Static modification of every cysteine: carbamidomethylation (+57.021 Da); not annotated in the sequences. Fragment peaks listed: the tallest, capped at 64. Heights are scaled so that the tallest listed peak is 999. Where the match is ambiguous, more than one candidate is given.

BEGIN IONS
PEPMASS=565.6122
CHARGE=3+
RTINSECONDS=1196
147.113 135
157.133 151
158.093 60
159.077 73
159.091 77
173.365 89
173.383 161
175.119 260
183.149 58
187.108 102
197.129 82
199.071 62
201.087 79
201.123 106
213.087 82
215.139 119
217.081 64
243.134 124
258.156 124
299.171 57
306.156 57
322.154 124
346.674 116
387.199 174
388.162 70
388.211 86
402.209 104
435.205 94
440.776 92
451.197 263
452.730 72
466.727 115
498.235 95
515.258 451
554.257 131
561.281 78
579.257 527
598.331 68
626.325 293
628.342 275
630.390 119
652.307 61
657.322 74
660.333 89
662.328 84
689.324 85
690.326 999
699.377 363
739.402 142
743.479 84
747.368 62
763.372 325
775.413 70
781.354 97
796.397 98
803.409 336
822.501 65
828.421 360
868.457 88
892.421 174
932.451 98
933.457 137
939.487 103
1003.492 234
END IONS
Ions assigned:
175.119 → y1
322.154 → y2
451.197 → y3
579.257 → y4
346.674 → y5^2
763.372 → y6
892.421 → y7
561.281 → b5
690.326 → b6
803.409 → b7
402.209 → b7^2
932.451 → b8
466.727 → b8^2
1003.492 → b9
158.093 → y1-NH3
258.156 → y2-CH4SO
387.199 → y3-CH4SO
515.258 → y4-CH4SO
628.342 → y5-CH4SO
699.377 → y6-CH4SO
828.421 → y7-CH4SO
626.325 → b6-CH4SO
868.457 → b8-CH4SO
939.487 → b9-CH4SO
662.328 → a6
775.413 → a7
What it could be:
1. RM[Oxidation]GLSEIEAIQEM[Oxidation]R (very high)
Chemical formula: C68H119N21O25S2 | Matched intensity: 64% | Backbone bonds with an ion: 9 of 13 | Order not fixed by the main ion series: R1-S5

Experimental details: For digestion, trypsin was used. Which instrument and fragmentation? LTQ Orbitrap Velos and HCD.